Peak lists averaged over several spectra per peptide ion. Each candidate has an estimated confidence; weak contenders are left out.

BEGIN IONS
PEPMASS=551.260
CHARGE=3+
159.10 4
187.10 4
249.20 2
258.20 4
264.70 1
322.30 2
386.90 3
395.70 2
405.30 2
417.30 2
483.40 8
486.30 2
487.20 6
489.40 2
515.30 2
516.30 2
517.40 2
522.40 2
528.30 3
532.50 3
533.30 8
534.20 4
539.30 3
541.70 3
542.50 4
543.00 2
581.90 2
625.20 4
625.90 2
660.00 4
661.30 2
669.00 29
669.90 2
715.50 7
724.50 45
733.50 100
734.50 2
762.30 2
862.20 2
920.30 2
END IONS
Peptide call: SVESSEKDEDEAAKK
Estimated confidence: firm
Close rivals: none found
Mods: none; Calculated monoisotopic mass: 1650.7584 Da; Explained intensity: 71%; Backbone bonds with an ion: 6 of 14; Organism: Schizosaccharomyces pombe; Residues the ladder does not order: S5-D8, E9-E11, A12-K15
Assigned peaks:
417.30,y4
625.20,y11++
669.00,y12++
733.50,y13++
489.40,y13+++
522.40,y14+++
187.10,b2
862.20,b8
528.30,y5-H2O
724.50,y13-H2O++
487.20,b9-H2O++
159.10,a2

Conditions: Source species: Schizosaccharomyces pombe. The peptide ions were fragmented by CID. Fragment m/z values are accurate only to about 0.5.